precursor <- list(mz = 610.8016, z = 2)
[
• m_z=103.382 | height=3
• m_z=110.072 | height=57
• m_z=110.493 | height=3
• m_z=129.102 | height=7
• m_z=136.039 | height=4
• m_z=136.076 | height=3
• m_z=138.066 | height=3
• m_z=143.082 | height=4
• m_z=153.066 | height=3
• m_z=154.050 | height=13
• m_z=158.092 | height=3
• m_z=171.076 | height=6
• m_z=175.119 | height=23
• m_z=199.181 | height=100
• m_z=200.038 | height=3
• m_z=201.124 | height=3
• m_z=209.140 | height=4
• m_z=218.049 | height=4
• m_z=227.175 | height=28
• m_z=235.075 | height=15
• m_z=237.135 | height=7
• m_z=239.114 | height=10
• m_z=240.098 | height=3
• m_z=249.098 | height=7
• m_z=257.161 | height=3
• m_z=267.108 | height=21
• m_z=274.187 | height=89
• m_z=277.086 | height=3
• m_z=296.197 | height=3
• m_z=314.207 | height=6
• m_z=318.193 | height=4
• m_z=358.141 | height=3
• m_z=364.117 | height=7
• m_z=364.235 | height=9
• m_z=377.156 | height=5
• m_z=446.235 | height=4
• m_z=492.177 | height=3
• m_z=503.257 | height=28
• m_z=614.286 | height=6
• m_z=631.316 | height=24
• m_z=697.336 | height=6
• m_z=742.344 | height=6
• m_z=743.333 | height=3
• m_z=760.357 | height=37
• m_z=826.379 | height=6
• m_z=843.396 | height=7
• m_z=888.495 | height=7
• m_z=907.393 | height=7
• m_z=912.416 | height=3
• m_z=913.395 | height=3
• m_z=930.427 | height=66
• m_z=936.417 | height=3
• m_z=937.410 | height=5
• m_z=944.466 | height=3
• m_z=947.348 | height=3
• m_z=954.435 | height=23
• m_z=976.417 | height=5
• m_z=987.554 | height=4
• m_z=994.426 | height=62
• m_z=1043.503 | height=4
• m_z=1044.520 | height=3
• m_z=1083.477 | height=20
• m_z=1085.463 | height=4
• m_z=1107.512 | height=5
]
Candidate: IISM(ox)EQGGDVR
Probability: 0.99
Mods: oxidation on M4 | Theoretical neutral mass: 1219.5867 Da | Explained intensity: 66% | Cleavages seen: 9 of 10 | Measured neutral mass: 1219.589 Da
Annotated peaks:
[
• m_z=103.382 | height=3 | ann=unassigned
• m_z=110.072 | height=57 | ann=unassigned
• m_z=110.493 | height=3 | ann=unassigned
• m_z=129.102 | height=7 | ann=unassigned
• m_z=136.039 | height=4 | ann=unassigned
• m_z=136.076 | height=3 | ann=unassigned
• m_z=138.066 | height=3 | ann=unassigned
• m_z=143.082 | height=4 | ann=unassigned
• m_z=153.066 | height=3 | ann=unassigned
• m_z=154.050 | height=13 | ann=unassigned
• m_z=158.092 | height=3 | ann=y1-NH3
• m_z=171.076 | height=6 | ann=unassigned
• m_z=175.119 | height=23 | ann=y1
• m_z=199.181 | height=100 | ann=a2
• m_z=200.038 | height=3 | ann=unassigned
• m_z=201.124 | height=3 | ann=int. IS
• m_z=209.140 | height=4 | ann=unassigned
• m_z=218.049 | height=4 | ann=unassigned
• m_z=227.175 | height=28 | ann=b2
• m_z=235.075 | height=15 | ann=int. SM(ox)
• m_z=237.135 | height=7 | ann=unassigned
• m_z=239.114 | height=10 | ann=unassigned
• m_z=240.098 | height=3 | ann=unassigned
• m_z=249.098 | height=7 | ann=unassigned
• m_z=257.161 | height=3 | ann=y2-NH3
• m_z=267.108 | height=21 | ann=unassigned
• m_z=274.187 | height=89 | ann=y2
• m_z=277.086 | height=3 | ann=int. M(ox)E
• m_z=296.197 | height=3 | ann=b3-H2O
• m_z=314.207 | height=6 | ann=b3
• m_z=318.193 | height=4 | ann=unassigned
• m_z=358.141 | height=3 | ann=unassigned
• m_z=364.117 | height=7 | ann=int. SM(ox)E
• m_z=364.235 | height=9 | ann=unassigned
• m_z=377.156 | height=5 | ann=unassigned
• m_z=446.235 | height=4 | ann=y4
• m_z=492.177 | height=3 | ann=int. SM(ox)EQ
• m_z=503.257 | height=28 | ann=y5
• m_z=614.286 | height=6 | ann=y6-NH3
• m_z=631.316 | height=24 | ann=y6
• m_z=697.336 | height=6 | ann=unassigned
• m_z=742.344 | height=6 | ann=y7-H2O
• m_z=743.333 | height=3 | ann=y7-NH3
• m_z=760.357 | height=37 | ann=y7
• m_z=826.379 | height=6 | ann=unassigned
• m_z=843.396 | height=7 | ann=y8-CH4SO
• m_z=888.495 | height=7 | ann=unassigned
• m_z=907.393 | height=7 | ann=y8
• m_z=912.416 | height=3 | ann=unassigned
• m_z=913.395 | height=3 | ann=unassigned
• m_z=930.427 | height=66 | ann=y9-CH4SO
• m_z=936.417 | height=3 | ann=unassigned
• m_z=937.410 | height=5 | ann=unassigned
• m_z=944.466 | height=3 | ann=unassigned
• m_z=947.348 | height=3 | ann=unassigned
• m_z=954.435 | height=23 | ann=unassigned
• m_z=976.417 | height=5 | ann=y9-H2O
• m_z=987.554 | height=4 | ann=unassigned
• m_z=994.426 | height=62 | ann=y9
• m_z=1043.503 | height=4 | ann=unassigned
• m_z=1044.520 | height=3 | ann=unassigned
• m_z=1083.477 | height=20 | ann=unassigned
• m_z=1085.463 | height=4 | ann=unassigned
• m_z=1107.512 | height=5 | ann=y10
]

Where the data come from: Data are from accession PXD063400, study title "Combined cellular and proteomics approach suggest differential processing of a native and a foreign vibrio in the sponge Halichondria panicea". Sponge cells dissociated in Ca/Mg-free seawater with EDTA, lysed in urea/Triton buffer, SP3 clean-up, reduction/alkylation, trypsin/Lys-C digestion, C18 tip desalting; label-free LC-MS/MS on Q Exactive Plus, data-dependent acquisition. The sample: organism: Halichondria panicea; material: dissociated sponge cells. Enzyme: trypsin. Acquisition: HCD on Q Exactive Plus.